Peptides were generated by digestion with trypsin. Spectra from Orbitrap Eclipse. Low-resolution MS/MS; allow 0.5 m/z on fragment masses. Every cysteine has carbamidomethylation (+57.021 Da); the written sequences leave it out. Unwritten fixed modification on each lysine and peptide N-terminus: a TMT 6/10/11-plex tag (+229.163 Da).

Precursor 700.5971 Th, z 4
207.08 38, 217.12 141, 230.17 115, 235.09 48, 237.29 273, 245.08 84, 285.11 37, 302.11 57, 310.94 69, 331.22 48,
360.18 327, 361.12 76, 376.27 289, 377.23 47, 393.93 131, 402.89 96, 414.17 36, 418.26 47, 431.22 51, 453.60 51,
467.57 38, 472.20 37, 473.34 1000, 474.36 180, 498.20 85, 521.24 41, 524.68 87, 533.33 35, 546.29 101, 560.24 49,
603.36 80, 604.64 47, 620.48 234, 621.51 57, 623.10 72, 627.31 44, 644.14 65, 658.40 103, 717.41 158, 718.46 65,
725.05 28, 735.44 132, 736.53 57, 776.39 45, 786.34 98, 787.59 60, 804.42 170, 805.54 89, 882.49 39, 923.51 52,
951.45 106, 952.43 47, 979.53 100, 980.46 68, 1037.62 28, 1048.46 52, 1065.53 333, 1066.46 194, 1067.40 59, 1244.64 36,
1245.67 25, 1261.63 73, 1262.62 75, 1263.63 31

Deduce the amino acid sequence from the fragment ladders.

Since the precursor at m/z 700.5971 has charge 4+, its neutral mass is 2798.359 Da.

y series from the C-terminal end, starting value H2O + H+ (19.018):
y1 376.27: +357.25 = K(+229.16)
y2 473.34: +97.07 = P
y3 620.48: +147.14 = F
y4 735.44: +114.96 = D
y5 882.49: +147.05 = F
y6 979.53: +97.04 = P
Final y -> MH+: 1819.84 = residues left unassigned

With a proton (1.007) as the starting point, the b ladder from the N-terminus reads:
b1 331.22: +330.21 = T with the terminal +229.16
b2 418.26: +87.04 = S
b3 546.29: +128.03 = Q
b5 717.41: +171.12 = a gap (could be G + N, in either order)
b6 804.42: +87.01 = S
b7 951.45: +147.03 = F
b8 1065.53: +114.08 = N
b10 1261.63: +196.10 = a gap (could be P + V, in either order)

Given the precursor mass, the b ion at 1261.63 and the y ion at 979.53 break bonds that are 559.21 apart: residues left unassigned

That gives TSQ[gap 171.12]SFN[gap 196.10][gap 559.21]PFDFPK; these steps do not settle the rest.

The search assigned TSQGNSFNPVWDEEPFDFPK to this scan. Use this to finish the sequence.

GN accounts for the 171.12 gap (calc. 171.064).
PV accounts for the 196.10 gap (calc. 196.121).
WDEE accounts for the 559.21 gap (calc. 559.191).
Its calculated mass is 2798.359 Da, and the precursor gives 2798.359.

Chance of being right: 0.99
Interpreted peaks: y2²⁺ at 237.29; b1 at 331.22; y1 at 376.27; y1 13C at 377.23; b6²⁺ at 402.89; b2 at 418.26; y2 at 473.34; y2 13C at 474.36; b3 at 546.29; y3 at 620.48; y3 13C at 621.51; b5 at 717.41; y4 at 735.44; y4 13C at 736.53; a6 at 776.39; b6-H2O at 786.34; b6 at 804.42; b6 13C at 805.54; y5 at 882.49; a7 at 923.51; b7 at 951.45; b7 13C at 952.43; y6 at 979.53; y6 13C at 980.46; b8-NH3 at 1048.46; b8 at 1065.53; b8 13C at 1066.46; b10-NH3 at 1244.64; b10-NH3 13C at 1245.67; b10 at 1261.63